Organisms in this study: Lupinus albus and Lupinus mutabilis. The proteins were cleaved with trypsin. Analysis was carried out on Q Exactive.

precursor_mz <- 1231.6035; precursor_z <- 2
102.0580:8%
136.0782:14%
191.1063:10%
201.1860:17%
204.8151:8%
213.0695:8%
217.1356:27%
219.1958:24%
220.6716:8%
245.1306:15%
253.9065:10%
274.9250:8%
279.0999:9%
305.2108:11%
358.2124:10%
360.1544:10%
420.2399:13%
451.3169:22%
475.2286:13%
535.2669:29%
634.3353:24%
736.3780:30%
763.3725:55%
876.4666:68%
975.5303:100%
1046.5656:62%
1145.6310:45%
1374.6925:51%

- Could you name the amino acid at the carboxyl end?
  That is threonine (T).

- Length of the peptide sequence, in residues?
  Residue count: 19.

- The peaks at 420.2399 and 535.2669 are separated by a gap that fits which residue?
  The gap equals 115.0270 and corresponds to aspartate (D), which has a residue mass of 115.0269.

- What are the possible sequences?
  [iTRAQ8plex]-DDVELVAVNDPFITTDYMT (confidence 99%)

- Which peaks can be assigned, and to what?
  420.2399 b1, 535.2669 b2, 634.3353 b3, 763.3725 b4, 876.4666 b5, 975.5303 b6, 1046.5656 b7, 1145.6310 b8, 1374.6925 b10, 217.1356 int(PF-CO), 245.1306 int(PF), 279.0999 int(DY), 358.2124 int(PFI), 360.1544 int(DPF), 136.0782 immonium Y, 305.2108 whole tag

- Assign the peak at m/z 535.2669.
  Peak at m/z 535.2669, assigned b2: the first 2 residues (DD), charge 1+.